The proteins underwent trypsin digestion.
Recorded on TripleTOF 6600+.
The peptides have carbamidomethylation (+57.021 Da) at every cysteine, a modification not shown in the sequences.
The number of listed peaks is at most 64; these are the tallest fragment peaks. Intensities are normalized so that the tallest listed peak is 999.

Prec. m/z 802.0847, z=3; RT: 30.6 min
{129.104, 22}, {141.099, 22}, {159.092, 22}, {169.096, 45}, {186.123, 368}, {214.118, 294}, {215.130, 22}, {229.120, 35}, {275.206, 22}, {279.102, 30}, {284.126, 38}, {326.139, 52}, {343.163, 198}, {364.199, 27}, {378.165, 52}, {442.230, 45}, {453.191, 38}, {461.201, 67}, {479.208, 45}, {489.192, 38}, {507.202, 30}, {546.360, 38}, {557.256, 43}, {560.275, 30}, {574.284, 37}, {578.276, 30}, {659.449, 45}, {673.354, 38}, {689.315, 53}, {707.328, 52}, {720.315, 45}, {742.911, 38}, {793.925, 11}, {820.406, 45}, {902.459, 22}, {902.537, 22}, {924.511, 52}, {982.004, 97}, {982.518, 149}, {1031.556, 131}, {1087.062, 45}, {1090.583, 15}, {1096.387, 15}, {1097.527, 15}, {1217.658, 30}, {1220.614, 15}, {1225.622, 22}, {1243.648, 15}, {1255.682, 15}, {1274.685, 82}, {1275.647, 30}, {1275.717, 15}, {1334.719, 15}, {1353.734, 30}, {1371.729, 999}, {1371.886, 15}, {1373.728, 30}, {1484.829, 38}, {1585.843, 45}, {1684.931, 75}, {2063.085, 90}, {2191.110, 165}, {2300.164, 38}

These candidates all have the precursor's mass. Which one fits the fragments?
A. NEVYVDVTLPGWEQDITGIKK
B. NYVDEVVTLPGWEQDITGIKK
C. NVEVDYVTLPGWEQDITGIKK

(C)

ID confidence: 99%
Fragment assignments: immonium W 159.092, a2 186.123, b2 214.118, int VE 229.120, y2 275.206, b3-NH3 326.139, b3 343.163, int VDY 378.165, b4 442.230, y5 546.360, b5 557.256, y6 659.449, b6 720.315, y13^2 742.911, y8 902.537, y16^2 924.511, y17^2 982.004, y9 1031.556, y19-H2O^2 1087.062, y10 1217.658, y11 1274.685, y12-H2O 1353.734, y12 1371.729, y13 1484.829, y14 1585.843, y15 1684.931, y19 2191.110